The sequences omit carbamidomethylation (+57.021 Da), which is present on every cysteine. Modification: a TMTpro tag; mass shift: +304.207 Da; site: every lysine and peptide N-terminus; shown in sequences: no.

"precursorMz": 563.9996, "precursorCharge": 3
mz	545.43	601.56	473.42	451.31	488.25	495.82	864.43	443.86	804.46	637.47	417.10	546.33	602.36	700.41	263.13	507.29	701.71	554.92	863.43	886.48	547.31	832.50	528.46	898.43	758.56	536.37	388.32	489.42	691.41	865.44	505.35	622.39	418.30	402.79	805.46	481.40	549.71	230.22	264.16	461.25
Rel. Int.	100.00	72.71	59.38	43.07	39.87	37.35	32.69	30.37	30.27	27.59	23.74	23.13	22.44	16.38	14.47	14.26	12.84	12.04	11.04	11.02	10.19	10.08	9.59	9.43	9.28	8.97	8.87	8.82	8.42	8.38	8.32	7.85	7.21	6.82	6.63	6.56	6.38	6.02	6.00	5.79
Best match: LTN(deam)GIWVLAELR [strong]
Mods: deamidation on N3
Molecular formula: C72[13C]7H129N17[15N]2O21
Intensity explained: 56%
Bond coverage: 8 of 11
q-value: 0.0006
Protein match: AP-1 complex subunit beta-1 (AP1B1, Q10567)
Organism: Homo sapiens
Neutral mass: 1688.977 Da
Order taken from the database: T2-G4, E10-L11
Peak annotations:
b5++: 402.79
y3: 417.10
b1: 418.30
y7++: 443.86
y4: 488.25
y4 isotope: 489.42
b6++: 495.82
b7-H2O++: 536.37
b7++: 545.43
b8++ or y5: 601.56
b9++: 637.47
b4: 691.41
y6: 700.41
b11++: 758.56
b5: 804.46
b5 isotope: 805.46
y7: 886.48

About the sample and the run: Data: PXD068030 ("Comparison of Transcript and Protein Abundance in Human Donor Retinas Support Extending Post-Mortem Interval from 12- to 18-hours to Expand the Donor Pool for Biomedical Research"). This one is from Homo sapiens. Experimental condition: material: retina (macular punch inferior to fovea); mixed in multiplex: post-mortem interval 12 h and 18 h, 7 donors; fraction: high pH fraction 31% acetonitrile. Digestion enzyme: trypsin. Which instrument and fragmentation? Orbitrap Eclipse and CID. Fragment m/z values are accurate only to about 0.5.